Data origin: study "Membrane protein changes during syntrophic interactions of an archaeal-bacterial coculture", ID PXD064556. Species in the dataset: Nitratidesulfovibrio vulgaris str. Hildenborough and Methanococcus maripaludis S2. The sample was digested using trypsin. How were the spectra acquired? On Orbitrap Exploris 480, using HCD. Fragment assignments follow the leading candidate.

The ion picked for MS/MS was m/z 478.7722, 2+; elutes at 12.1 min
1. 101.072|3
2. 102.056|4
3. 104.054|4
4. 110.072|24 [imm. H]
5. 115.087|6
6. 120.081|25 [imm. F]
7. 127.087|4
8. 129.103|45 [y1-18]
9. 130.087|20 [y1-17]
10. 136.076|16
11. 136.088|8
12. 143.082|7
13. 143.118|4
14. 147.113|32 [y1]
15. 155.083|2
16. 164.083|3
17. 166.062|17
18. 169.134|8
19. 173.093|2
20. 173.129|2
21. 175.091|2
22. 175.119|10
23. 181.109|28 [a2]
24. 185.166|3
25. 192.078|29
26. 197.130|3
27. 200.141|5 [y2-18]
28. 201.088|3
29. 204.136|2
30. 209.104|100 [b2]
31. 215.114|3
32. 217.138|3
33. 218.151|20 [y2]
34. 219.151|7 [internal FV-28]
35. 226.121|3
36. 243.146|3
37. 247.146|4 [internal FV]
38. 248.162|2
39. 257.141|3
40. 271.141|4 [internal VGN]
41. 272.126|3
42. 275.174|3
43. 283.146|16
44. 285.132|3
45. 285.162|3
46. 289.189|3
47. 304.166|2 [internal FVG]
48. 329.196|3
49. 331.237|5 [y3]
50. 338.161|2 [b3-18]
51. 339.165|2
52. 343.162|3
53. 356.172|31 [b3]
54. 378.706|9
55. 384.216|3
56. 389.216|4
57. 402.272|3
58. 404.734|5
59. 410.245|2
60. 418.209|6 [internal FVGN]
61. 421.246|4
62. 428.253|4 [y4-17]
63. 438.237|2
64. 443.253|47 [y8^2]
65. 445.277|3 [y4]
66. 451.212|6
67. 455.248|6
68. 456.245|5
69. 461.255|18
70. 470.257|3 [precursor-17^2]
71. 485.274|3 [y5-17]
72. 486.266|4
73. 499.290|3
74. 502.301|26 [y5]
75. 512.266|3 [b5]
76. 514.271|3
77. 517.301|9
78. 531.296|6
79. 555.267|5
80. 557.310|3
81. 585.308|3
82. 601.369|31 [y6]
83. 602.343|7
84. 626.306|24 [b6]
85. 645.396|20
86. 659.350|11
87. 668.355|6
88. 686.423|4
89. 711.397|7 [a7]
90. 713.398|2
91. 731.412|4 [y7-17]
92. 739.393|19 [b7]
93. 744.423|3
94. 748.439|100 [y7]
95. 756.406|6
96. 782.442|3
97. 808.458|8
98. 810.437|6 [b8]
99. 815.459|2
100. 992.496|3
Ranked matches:
  AHFVGNLAK | 99%
Modified residues: none | Chemical formula: C44H69N13O11 | Theoretical neutral mass: 955.5240 Da | Error: +6.2 ppm | Explained intensity: 63% | Bonds covered: 8 of 8 | Species: Nitratidesulfovibrio vulgaris | Measured neutral mass: 955.530 Da